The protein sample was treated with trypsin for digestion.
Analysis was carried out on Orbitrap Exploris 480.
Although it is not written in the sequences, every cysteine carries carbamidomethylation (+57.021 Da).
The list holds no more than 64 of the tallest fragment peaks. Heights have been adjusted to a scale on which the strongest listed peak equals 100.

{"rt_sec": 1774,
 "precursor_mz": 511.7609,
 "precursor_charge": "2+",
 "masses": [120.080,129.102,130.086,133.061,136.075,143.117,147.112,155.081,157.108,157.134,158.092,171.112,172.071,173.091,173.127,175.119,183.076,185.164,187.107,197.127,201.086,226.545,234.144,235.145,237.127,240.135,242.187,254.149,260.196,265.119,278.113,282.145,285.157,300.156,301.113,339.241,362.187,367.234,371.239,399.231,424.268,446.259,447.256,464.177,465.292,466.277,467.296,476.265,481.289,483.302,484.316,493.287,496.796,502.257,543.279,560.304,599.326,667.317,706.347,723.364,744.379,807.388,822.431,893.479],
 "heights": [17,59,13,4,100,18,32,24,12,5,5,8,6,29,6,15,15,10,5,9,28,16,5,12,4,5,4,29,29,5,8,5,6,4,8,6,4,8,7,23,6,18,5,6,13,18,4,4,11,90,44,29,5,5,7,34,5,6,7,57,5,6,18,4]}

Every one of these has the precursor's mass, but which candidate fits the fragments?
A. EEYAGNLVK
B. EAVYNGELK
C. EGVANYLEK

B, namely EAVYNGELK. Matched b and y ions by option: 2 for A, 10 for B and 2 for C.

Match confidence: very high, 99%
Annotated peaks: 147.11 y1, 260.20 y2, 446.26 y4, 560.30 y5, 723.36 y6, 362.19 y6(2+), 822.43 y7, 893.48 y8, 201.09 b2, 300.16 b3, 129.10 y1-H2O, 130.09 y1-NH3, 242.19 y2-H2O, 543.28 y5-NH3, 706.35 y6-NH3, 183.08 b2-H2O, 282.15 b3-H2O, 173.09 a2, 301.11 int. NGE, 464.18 int. YNGE, 136.08 immonium Y